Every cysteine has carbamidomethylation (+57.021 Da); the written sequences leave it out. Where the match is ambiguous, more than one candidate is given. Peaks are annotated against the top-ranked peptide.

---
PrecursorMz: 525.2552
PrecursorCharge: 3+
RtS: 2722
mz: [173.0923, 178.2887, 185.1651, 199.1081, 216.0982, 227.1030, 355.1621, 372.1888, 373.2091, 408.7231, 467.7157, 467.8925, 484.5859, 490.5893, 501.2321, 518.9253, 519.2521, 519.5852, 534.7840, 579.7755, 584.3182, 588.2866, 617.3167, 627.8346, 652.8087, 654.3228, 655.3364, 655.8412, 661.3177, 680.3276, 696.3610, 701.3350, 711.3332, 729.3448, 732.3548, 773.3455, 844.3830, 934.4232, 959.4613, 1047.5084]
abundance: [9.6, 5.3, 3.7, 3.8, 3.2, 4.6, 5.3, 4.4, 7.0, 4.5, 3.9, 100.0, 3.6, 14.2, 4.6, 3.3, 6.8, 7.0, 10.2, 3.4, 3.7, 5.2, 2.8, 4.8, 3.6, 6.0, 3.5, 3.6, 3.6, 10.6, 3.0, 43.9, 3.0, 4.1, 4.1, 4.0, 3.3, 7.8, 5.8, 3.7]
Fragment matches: 617.3167 = y5; 934.4232 = y8; 467.7157 = y8^2+; 1047.5084 = y9; 588.2866 = y10^2+; 652.8087 = y11^2+; 701.3350 = y12^2+; 467.8925 = y12^3+; 173.0923 = b2; 579.7755 = y10-NH3^2+; 680.3276 = b7-NH3; 519.2521 = prec-H2O^3+; 355.1621 = PEQ internal; 519.5852 = prec-H2O^3+ isotope
Best candidate: ATPEQLGMESHFAR, probable
Elemental formula: C67H104N20O22S
Calculated mass: 1572.7355 Da
Bonds covered: 6 of 13
Protein match: RNA polymerase-associated protein RapA (rapA, P60241)
Position in protein: 314-327
Cleavage: one end was not made by the enzyme
Order taken from the database: A1-T2, G7-E9, S10-R14

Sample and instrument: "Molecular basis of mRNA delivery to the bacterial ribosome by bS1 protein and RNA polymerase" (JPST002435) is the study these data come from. The material is from Escherichia coli. Recorded for this sample: fraction: peptide SEC fraction 11. Proteolytic enzyme: trypsin. Instrument = Orbitrap Fusion Lumos; fragmentation = HCD.